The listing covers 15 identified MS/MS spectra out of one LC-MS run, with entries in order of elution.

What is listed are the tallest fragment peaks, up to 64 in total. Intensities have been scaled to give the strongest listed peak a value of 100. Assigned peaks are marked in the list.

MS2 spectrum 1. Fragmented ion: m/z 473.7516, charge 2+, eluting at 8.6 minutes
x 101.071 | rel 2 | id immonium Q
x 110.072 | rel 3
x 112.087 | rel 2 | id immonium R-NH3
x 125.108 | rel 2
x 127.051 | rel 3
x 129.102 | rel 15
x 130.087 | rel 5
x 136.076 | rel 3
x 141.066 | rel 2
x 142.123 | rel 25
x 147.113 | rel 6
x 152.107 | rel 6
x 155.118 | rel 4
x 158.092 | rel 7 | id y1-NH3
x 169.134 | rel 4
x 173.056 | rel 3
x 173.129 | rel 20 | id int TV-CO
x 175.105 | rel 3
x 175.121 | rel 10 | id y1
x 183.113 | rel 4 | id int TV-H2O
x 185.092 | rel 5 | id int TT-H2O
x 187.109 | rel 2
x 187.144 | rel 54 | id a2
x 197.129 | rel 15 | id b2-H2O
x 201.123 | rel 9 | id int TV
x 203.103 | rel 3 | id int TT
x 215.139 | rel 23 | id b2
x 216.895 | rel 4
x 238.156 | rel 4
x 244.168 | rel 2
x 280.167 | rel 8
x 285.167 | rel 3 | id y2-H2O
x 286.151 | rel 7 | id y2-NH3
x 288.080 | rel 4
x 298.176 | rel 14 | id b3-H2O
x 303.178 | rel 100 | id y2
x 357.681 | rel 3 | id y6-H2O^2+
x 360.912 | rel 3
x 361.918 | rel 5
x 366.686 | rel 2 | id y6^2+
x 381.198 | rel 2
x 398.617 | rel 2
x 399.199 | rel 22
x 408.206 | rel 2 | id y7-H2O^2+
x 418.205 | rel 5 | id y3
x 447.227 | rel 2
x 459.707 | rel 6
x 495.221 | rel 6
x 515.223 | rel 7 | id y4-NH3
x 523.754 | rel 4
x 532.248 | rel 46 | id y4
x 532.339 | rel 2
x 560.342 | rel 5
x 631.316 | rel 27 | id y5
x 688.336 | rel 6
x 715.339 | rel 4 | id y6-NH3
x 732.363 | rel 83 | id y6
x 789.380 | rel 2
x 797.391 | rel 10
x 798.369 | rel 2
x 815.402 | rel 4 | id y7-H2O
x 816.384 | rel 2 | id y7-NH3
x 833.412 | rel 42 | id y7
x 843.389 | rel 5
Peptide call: ITTVNDQR
How sure: 99%
Precursor mass error: +0.7 ppm
Explained intensity: 73%
Taxon: Anncaliia algerae

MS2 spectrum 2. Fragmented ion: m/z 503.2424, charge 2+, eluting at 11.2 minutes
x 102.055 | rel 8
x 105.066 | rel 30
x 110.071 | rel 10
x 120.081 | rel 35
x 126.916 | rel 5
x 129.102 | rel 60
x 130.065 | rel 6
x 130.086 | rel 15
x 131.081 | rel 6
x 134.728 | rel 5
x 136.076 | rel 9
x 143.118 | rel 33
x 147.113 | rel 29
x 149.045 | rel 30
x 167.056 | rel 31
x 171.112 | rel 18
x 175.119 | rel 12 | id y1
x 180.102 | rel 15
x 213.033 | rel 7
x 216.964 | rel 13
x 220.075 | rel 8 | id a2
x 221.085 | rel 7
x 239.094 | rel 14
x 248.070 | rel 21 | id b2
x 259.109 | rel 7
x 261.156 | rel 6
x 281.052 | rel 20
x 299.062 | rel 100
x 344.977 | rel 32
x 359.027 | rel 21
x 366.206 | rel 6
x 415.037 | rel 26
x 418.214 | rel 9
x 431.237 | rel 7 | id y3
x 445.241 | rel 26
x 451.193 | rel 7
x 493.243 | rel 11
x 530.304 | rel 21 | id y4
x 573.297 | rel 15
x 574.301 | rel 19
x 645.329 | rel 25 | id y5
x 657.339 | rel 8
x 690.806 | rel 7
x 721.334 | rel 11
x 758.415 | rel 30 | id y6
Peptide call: SC[+57.0215]LDVQQR
How sure: 90%
Precursor mass error: -0.7 ppm
Explained intensity: 15%
Taxon: Anncaliia algerae

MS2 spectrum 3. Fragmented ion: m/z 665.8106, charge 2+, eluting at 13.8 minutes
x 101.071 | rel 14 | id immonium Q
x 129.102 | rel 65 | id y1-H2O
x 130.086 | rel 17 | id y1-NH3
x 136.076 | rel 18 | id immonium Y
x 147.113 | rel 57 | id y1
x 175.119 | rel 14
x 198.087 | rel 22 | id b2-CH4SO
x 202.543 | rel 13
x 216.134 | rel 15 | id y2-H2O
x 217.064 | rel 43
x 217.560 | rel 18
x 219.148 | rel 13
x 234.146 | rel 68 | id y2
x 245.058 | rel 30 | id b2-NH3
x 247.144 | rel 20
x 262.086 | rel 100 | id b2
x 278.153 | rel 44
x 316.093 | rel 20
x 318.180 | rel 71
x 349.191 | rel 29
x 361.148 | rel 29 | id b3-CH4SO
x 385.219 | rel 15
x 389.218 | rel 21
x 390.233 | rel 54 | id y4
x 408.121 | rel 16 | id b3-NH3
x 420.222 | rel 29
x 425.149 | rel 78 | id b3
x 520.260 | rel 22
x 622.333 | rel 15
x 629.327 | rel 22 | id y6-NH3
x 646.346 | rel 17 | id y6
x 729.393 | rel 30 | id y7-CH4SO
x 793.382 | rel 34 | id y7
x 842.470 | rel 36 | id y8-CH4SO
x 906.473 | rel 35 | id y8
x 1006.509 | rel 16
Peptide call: M[+15.9949]NYLM[+15.9949]QQGVSK
How sure: 99%
Precursor mass error: +0.7 ppm
Explained intensity: 65%
Taxon: Anncaliia algerae

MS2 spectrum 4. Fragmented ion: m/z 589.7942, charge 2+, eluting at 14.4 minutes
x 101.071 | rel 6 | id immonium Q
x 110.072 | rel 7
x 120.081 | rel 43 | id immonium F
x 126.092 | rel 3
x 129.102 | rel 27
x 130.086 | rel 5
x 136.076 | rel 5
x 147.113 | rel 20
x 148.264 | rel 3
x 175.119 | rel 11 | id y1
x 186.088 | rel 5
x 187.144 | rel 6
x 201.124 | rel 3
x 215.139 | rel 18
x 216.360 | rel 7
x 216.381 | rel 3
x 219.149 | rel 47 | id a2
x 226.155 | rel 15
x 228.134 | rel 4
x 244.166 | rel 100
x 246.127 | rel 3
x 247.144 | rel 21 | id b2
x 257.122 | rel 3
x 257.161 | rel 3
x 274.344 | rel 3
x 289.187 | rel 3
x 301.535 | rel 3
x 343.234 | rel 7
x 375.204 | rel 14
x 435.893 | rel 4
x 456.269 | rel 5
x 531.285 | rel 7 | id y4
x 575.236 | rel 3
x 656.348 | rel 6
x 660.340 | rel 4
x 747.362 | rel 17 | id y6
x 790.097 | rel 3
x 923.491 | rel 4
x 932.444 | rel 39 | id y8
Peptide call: FVGQSEENIR
How sure: 98%
Precursor mass error: +0.9 ppm
Explained intensity: 39%
Taxon: Anncaliia algerae

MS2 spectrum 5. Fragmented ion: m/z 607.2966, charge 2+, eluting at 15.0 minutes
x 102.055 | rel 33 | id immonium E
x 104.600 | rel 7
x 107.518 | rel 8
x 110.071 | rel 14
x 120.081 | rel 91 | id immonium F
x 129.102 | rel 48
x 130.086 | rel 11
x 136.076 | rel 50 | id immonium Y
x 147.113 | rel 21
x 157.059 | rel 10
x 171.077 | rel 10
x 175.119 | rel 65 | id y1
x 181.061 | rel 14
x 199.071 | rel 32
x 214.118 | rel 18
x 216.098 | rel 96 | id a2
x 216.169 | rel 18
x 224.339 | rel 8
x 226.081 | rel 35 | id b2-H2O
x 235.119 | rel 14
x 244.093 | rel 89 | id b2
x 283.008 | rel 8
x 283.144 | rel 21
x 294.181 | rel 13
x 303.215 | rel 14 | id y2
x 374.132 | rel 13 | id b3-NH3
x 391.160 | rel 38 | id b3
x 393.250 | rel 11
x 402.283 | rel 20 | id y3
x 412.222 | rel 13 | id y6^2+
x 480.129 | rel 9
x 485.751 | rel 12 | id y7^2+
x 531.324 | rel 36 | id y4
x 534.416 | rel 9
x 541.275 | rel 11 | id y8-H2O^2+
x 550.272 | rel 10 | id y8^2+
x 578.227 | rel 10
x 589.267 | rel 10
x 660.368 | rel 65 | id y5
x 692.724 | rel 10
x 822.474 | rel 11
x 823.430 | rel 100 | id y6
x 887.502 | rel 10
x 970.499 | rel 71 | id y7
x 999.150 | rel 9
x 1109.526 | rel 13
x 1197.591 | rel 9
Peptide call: NEFYEEVKR
How sure: 99%
Precursor mass error: +0.9 ppm
Explained intensity: 69%
Taxon: Anncaliia algerae

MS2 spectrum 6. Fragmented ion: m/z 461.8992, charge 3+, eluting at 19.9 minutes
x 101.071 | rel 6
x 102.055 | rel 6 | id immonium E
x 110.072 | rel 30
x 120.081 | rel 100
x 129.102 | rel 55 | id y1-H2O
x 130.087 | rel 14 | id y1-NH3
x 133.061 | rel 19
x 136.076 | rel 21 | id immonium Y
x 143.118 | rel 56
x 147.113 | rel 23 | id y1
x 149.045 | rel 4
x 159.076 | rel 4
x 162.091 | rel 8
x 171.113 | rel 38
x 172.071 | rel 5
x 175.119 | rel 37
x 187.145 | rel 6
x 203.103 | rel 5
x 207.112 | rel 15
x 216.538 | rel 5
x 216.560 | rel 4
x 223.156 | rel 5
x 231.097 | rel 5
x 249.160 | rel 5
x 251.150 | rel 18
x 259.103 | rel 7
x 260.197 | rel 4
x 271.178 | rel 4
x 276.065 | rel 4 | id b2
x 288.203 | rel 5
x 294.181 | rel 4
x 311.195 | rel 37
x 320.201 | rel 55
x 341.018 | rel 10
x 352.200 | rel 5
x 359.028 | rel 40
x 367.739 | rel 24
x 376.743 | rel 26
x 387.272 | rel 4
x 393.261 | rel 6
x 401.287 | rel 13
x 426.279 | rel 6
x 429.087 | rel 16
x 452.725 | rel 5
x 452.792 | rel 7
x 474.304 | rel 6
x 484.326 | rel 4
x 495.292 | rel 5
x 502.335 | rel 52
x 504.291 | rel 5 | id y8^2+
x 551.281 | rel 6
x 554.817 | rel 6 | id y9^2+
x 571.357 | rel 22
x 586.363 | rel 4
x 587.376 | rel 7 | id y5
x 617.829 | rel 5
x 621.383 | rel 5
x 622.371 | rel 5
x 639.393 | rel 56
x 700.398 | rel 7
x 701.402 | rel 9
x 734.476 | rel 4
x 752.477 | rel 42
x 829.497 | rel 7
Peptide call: DC[+57.0215]TEYKVELVK
How sure: 90%
Precursor mass error: +0.4 ppm
Explained intensity: 14%
Taxon: Anncaliia algerae

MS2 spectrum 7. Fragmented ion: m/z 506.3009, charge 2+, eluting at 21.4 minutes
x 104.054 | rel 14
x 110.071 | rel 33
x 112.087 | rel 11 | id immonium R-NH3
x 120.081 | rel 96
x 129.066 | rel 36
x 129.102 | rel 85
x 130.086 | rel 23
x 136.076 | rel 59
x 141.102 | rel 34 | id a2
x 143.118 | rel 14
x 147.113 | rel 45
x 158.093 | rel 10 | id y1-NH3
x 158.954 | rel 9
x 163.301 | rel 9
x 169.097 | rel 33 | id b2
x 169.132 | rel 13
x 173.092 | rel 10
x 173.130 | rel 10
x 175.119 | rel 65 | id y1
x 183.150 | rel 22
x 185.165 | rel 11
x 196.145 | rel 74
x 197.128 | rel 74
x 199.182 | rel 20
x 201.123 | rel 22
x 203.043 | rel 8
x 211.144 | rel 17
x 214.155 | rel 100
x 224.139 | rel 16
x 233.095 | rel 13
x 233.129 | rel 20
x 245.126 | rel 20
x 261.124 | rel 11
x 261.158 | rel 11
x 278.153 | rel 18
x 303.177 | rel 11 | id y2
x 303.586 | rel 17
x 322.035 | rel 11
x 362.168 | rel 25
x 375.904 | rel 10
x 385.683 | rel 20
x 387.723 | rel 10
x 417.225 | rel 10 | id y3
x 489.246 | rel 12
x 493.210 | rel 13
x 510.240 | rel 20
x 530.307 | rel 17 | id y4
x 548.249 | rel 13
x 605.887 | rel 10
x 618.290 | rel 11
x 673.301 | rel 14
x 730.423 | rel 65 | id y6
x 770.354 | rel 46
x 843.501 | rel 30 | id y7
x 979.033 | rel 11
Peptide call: APLSLINQR
How sure: 99%
Precursor mass error: -0.0 ppm
Explained intensity: 20%
Taxon: Anncaliia algerae

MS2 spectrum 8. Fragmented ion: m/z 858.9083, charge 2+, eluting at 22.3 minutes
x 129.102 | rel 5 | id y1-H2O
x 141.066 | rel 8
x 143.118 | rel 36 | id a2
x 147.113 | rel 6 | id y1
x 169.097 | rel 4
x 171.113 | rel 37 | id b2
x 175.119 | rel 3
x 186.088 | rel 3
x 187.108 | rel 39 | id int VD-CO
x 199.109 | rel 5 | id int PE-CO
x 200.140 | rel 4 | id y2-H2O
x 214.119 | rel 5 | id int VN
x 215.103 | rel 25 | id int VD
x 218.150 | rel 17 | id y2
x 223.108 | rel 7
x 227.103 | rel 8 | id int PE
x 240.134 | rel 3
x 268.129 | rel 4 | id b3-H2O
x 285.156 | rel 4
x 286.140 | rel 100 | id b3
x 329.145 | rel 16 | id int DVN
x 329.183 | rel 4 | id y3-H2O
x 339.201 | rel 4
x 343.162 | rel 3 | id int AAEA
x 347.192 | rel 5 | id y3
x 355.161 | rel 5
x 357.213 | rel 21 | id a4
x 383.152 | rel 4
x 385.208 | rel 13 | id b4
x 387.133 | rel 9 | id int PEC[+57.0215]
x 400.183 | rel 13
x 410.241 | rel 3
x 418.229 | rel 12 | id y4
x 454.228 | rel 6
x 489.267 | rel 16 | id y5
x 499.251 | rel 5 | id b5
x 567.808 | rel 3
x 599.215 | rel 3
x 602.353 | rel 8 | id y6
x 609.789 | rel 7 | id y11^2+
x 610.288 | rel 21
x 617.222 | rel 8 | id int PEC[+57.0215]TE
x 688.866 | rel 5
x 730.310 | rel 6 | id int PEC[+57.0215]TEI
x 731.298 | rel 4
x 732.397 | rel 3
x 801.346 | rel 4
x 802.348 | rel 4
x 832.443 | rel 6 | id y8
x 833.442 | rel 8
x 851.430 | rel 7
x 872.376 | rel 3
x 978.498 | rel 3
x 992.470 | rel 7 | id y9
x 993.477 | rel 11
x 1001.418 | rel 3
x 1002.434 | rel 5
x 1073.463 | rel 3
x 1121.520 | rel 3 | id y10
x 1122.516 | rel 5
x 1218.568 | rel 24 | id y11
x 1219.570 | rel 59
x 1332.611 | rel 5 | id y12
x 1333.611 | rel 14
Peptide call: AVDVNPEC[+57.0215]TEIAAEAK
How sure: 99%
Precursor mass error: -0.9 ppm
Explained intensity: 66%
Taxon: Anncaliia algerae

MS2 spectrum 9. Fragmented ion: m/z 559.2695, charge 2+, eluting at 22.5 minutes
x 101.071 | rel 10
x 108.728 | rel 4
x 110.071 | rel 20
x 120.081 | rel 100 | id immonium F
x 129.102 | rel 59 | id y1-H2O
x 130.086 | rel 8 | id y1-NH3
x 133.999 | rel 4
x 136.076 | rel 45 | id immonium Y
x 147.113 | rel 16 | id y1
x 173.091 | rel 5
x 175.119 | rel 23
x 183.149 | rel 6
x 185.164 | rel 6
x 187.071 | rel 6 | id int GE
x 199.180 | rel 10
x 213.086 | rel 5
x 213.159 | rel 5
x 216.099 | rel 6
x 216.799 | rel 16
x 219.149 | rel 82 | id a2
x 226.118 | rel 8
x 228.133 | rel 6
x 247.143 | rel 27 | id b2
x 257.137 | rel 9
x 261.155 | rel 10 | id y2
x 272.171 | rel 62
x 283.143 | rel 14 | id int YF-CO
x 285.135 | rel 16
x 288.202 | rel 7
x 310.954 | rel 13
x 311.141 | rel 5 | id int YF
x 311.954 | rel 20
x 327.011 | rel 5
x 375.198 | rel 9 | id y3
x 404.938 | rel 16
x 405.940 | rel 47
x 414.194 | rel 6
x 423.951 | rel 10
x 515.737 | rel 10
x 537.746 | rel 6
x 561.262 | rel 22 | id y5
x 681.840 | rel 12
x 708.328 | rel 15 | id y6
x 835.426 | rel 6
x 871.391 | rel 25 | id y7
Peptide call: FVYFGENNK
How sure: 99%
Precursor mass error: +0.4 ppm
Explained intensity: 54%
Taxon: Anncaliia algerae

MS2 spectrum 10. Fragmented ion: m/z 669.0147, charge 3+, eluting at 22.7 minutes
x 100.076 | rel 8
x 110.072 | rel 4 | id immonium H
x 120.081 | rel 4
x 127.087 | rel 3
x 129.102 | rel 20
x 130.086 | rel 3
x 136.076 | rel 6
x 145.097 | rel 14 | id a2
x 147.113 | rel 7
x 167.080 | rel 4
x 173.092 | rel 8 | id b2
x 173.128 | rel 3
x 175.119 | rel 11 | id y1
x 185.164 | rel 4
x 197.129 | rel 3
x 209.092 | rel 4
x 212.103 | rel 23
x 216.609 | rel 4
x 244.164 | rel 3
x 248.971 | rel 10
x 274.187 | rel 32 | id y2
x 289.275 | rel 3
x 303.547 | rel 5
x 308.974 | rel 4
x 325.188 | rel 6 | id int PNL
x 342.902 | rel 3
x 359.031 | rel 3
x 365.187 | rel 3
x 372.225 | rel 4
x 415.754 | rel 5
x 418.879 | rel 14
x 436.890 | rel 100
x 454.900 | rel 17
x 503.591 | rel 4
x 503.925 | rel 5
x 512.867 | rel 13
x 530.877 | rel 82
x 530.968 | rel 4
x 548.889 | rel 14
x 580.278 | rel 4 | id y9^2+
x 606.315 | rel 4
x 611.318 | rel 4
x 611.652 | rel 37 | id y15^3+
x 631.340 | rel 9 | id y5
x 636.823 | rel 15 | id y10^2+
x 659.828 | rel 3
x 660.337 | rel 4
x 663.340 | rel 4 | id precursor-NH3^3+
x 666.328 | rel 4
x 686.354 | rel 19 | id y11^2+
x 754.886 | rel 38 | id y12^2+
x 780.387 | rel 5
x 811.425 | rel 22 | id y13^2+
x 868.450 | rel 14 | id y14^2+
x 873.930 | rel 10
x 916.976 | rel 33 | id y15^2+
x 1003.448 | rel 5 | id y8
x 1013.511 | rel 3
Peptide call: ATPNLHVLRPC[+57.0215]DEVEVR
How sure: 99%
Precursor mass error: +0.6 ppm
Explained intensity: 39%
Taxon: Anncaliia algerae

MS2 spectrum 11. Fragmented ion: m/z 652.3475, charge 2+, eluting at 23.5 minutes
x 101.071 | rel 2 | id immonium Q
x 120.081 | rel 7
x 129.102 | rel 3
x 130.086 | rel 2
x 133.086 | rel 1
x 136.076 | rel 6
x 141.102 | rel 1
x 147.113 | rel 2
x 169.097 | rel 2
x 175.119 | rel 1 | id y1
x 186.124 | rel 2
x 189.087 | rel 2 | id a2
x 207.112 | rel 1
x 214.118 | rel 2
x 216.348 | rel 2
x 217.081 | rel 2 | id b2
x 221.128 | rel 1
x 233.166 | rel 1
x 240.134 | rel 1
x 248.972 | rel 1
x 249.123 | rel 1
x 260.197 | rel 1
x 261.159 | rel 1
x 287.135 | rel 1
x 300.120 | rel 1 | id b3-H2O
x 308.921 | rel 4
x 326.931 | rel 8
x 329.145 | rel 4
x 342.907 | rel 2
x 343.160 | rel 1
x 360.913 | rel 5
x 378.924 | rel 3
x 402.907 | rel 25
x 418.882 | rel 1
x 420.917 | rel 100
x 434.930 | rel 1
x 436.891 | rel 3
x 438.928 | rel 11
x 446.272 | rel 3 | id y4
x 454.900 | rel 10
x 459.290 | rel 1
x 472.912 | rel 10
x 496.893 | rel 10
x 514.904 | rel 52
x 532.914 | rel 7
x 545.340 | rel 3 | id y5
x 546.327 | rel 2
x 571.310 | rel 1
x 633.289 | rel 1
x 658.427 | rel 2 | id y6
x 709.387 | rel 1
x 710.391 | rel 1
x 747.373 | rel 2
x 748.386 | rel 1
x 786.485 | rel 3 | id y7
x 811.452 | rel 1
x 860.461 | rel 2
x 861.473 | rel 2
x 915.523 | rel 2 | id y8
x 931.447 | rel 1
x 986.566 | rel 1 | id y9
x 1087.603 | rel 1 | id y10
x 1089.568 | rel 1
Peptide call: SETAEQIVGITR
How sure: 90%
Precursor mass error: +1.9 ppm
Explained intensity: 7%
Taxon: Anncaliia algerae

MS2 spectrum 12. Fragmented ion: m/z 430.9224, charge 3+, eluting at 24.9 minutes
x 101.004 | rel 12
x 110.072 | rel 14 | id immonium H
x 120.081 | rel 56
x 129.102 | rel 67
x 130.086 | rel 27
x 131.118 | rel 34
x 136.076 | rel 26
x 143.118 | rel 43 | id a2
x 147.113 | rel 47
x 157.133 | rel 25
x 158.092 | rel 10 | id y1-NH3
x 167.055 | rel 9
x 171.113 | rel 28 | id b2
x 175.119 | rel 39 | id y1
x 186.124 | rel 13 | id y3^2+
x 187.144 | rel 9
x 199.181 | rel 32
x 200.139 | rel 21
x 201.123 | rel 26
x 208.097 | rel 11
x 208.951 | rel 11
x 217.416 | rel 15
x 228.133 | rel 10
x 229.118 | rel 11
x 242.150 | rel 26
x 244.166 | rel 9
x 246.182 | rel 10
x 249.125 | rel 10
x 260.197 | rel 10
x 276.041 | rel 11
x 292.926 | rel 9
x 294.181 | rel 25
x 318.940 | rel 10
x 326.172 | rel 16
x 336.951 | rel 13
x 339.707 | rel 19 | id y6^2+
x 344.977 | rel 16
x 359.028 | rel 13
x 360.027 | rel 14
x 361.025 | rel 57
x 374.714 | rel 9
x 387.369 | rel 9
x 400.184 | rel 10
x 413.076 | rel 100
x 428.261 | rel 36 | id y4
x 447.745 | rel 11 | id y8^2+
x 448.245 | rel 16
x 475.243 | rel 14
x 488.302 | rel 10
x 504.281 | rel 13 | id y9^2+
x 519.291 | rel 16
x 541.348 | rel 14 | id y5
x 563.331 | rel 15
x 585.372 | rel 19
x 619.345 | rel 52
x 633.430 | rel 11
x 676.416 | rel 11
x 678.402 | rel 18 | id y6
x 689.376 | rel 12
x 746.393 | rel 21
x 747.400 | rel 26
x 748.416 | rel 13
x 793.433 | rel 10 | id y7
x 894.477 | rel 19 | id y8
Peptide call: VAILTDHLGPVR
How sure: 99%
Precursor mass error: -0.2 ppm
Explained intensity: 21%
Taxon: Anncaliia algerae

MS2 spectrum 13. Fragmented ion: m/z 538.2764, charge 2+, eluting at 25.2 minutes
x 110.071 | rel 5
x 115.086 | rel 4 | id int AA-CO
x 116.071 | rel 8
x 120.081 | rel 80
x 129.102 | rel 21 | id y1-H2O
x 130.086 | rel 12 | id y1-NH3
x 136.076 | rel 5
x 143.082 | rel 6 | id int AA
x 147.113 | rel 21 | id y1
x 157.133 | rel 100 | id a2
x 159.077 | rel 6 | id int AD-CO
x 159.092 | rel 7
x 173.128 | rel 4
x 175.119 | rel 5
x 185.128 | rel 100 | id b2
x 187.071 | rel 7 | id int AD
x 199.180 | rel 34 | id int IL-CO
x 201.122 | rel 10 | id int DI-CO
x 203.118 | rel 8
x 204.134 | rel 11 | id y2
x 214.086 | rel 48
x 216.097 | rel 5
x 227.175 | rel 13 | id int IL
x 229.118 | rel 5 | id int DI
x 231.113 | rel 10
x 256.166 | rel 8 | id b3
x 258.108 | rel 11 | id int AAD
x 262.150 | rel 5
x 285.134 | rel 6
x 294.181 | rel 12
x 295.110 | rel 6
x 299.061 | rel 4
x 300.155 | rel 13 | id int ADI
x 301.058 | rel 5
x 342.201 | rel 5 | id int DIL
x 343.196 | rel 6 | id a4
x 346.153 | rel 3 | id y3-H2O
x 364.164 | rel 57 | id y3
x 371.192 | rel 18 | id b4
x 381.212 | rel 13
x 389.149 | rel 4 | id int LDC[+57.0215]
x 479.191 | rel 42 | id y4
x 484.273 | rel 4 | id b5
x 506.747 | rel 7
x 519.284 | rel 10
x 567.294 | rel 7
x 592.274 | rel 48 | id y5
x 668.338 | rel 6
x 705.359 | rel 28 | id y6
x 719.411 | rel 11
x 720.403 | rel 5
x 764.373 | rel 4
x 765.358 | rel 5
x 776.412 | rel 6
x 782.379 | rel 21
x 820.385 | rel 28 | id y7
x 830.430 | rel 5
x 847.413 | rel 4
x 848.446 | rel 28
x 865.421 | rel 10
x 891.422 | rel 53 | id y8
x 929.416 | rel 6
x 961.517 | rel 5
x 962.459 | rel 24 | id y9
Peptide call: LAADILDC[+57.0215]GK
How sure: 99%
Precursor mass error: +0.3 ppm
Explained intensity: 65%
Taxon: Anncaliia algerae

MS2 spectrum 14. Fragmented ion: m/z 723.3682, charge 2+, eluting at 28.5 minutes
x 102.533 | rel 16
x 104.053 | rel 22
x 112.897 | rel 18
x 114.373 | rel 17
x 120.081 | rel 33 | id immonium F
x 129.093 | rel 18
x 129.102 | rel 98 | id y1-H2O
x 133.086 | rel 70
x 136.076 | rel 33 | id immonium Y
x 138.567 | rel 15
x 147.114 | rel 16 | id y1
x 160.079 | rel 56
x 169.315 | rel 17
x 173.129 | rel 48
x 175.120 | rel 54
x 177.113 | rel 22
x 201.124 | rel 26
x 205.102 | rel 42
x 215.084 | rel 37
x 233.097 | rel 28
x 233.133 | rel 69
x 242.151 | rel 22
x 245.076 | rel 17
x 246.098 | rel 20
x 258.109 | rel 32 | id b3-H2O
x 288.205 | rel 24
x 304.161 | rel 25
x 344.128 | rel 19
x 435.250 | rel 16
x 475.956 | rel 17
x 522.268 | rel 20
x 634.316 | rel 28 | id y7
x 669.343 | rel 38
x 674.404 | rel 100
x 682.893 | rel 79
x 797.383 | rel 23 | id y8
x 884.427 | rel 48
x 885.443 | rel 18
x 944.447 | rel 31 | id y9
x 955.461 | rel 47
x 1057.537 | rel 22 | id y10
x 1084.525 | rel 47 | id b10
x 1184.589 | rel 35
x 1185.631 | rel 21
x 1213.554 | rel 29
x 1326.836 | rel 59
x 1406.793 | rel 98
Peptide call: TSSLLFYGSQGTGK
How sure: 90%
Precursor mass error: +1.4 ppm
Explained intensity: 21%
Taxon: Anncaliia algerae

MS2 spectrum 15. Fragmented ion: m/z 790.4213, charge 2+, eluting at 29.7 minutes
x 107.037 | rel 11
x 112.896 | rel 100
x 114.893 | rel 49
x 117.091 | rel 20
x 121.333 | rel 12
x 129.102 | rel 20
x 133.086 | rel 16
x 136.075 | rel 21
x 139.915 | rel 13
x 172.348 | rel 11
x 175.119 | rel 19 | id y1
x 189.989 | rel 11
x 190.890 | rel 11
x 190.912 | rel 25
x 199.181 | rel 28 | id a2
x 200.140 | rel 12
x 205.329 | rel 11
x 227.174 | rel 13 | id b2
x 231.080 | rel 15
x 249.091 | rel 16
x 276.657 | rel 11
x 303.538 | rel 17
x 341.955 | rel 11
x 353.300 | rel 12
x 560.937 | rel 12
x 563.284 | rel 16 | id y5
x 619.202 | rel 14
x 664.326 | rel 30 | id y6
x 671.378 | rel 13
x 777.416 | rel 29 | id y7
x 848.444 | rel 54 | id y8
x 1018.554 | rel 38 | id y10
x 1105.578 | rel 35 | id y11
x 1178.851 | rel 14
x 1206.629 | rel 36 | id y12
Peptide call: LLM[+15.9949]TSGIALTTSAER
How sure: 99%
Precursor mass error: -0.4 ppm
Explained intensity: 38%
Taxon: Anncaliia algerae

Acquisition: The sample material stems from Anncaliia algerae. The study sought new polar tube proteins of the microsporidian Anncaliia algerae. Polar tubes were purified from germinated spores, and their proteins were extracted in three ways (total extract, SDS extract, and sequential SDS then DTT extract) and identified by LC-MS/MS. Spores germinated 2 h at 20 °C; polar tubes sonicated and purified by centrifugation; proteins extracted (total SDS/DTT, SDS, or sequential SDS then DTT), trypsin digested; nano-LC C18, Q Exactive HF-X, data-dependent acquisition, Mascot search. Sample details: material: purified polar tubes from germinated spores; extract: 2.5% SDS extract. Cleavage enzyme: trypsin. For these spectra the fragmentation method was HCD.